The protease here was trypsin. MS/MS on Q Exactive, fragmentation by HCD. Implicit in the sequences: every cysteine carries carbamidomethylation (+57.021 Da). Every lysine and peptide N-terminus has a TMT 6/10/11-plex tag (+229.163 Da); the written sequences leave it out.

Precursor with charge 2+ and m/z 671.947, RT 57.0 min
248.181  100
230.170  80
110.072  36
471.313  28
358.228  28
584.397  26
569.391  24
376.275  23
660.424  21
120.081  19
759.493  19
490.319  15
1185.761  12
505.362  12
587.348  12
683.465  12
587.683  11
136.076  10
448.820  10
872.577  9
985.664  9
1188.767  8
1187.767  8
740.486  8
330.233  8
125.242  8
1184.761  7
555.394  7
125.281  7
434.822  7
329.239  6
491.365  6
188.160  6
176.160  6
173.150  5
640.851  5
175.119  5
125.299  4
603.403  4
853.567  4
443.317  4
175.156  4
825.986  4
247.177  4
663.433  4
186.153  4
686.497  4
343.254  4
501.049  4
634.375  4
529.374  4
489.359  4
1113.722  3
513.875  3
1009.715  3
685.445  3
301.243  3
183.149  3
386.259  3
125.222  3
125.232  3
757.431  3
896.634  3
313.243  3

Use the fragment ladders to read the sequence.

The uncharged mass of the precursor at m/z 671.947 (2+) is 1341.879 Da.

The y series goes from the C-terminus, and its starting value is water plus a proton (19.018):
y1 376.275: +357.257 = K(+229.16)
y2 490.319: +114.044 = N
y3 603.403: +113.084 = L/I
y4 660.424: +57.021 = G
y5 759.493: +99.069 = V
y6 872.577: +113.084 = L/I
y7 985.664: +113.087 = L/I
From the last y ion to the whole peptide (MH+): 357.22 = Q with the terminal +229.16

The b ladder begins at 1.007 (a proton) and is read from the N-terminus:
b1 358.228: +357.221 = Q with the terminal +229.16
b2 471.313: +113.085 = L/I
b3 584.397: +113.084 = L/I
b4 683.465: +99.068 = V
b5 740.486: +57.021 = G
b6 853.567: +113.081 = L/I
End of the b ladder to MH+ - H2O: 471.31 = a gap (could be K(+229.16) + N, in either order)

Peptide match QLIVGINK; calc. mass 1341.875 Da. The mass differences alone cannot distinguish L from I.

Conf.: 0.99
Fragment matches:
* 230.170 = intact tag
* 330.233 = a1
* 358.228 = b1
* 376.275 = y1
* 443.317 = a2
* 471.313 = b2
* 490.319 = y2
* 584.397 = b3
* 603.403 = y3
* 660.424 = y4
* 663.433 = p-17^2
* 683.465 = b4
* 740.486 = b5
* 759.493 = y5
* 853.567 = b6
* 872.577 = y6
* 985.664 = y7